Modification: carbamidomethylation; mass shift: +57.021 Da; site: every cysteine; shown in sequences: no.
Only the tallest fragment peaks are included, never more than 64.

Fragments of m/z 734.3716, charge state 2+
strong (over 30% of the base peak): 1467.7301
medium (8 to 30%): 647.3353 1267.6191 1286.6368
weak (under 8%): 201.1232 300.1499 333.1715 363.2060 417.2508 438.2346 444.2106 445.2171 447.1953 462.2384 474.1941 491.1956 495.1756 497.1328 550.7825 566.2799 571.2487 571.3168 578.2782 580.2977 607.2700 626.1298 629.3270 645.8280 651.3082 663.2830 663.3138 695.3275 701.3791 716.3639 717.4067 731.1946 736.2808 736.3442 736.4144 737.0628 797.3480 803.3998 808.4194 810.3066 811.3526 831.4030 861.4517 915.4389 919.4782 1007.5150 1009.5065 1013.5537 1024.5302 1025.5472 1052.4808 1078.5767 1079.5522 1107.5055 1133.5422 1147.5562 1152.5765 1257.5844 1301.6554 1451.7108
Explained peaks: {"201.1232": "b2", "417.2508": "y3", "444.2106": "b4", "607.2700": "b5", "629.3270": "y5-H2O", "647.3353": "y5", "803.3998": "b6-H2O", "861.4517": "y6", "1007.5150": "y7-NH3", "1024.5302": "y7", "1147.5562": "b9-NH3", "1152.5765": "y8", "1267.6191": "y9", "1467.7301": "precursor"}
Peptide call: TVDQYK[+86.0368]TEIER 90%
Theoretical neutral mass: 1466.7253 Da; Precursor error: +2.3 ppm; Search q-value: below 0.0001; Protein: Protein bicaudal D homolog 1 (Bicd1, Q8BR07); Measured neutral mass: 1466.729 Da; Stretches of unproven order: T1-V2, T7-E8, I9-R11

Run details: Organism(s): Mus musculus. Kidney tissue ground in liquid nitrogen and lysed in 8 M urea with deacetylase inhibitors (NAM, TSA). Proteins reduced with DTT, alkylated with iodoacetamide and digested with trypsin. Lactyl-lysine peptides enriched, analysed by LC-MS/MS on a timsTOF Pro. Sample conditions: material: kidney. Proteolysis was carried out with trypsin. MS/MS acquired on timsTOF Pro. These are deconvoluted peaks, so an ion of higher charge, the precursor included, can appear at its 1+ m/z.